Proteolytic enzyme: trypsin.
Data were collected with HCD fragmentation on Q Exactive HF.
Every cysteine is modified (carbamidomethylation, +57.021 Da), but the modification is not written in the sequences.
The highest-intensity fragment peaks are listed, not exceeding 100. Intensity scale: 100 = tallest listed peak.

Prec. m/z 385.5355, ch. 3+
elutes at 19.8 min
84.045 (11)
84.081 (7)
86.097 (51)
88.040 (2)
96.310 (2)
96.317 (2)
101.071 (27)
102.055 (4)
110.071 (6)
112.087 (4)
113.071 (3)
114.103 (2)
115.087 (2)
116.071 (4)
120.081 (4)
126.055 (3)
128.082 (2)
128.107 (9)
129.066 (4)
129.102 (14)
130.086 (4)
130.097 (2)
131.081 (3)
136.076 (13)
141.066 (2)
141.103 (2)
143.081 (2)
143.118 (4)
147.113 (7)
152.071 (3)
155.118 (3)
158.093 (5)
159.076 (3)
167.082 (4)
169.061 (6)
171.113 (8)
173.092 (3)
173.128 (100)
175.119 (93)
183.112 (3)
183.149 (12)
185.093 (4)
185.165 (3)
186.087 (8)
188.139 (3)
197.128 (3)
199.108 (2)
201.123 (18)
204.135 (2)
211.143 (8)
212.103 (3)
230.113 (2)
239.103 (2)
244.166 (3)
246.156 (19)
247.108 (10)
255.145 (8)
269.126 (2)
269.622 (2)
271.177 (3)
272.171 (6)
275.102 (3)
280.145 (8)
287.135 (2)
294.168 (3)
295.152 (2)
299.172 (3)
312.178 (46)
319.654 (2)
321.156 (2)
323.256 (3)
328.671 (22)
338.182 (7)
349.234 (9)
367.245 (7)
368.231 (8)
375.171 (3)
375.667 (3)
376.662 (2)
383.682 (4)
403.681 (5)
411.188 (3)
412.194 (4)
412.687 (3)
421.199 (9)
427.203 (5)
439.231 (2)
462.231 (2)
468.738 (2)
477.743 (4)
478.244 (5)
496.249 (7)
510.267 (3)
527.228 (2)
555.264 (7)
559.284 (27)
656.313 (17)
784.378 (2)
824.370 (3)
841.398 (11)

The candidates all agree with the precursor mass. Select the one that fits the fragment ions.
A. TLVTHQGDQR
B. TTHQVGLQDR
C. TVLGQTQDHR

Option C.

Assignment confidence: 0.99
Interpreted peaks:
173.128	a2
175.119	y1
86.097	imm L/I
312.178	y2
101.071	imm Q
201.123	b2
656.313	y5
84.045	imm Q-NH3
841.398	y7
421.199	y7(2+)
186.087	internal GQ
171.113	internal LG
555.264	y4
110.071	imm H
158.093	y1-NH3
427.203	y3
112.087	imm R-NH3
412.194	y7-H2O(2+)
383.682	y6-H2O(2+)
143.118	internal LG-CO
477.743	y8(2+)
299.172	internal LGQ
412.687	y7-NH3(2+)
212.103	internal QT-H2O
824.370	y7-NH3
183.112	b2-H2O
294.168	y2-H2O
230.113	internal QT
269.126	internal GQT-H2O
319.654	y5-H2O(2+)
88.040	imm D
784.378	y6
295.152	y2-NH3
269.622	y4-NH3(2+)
287.135	internal GQT
468.738	y8-H2O(2+)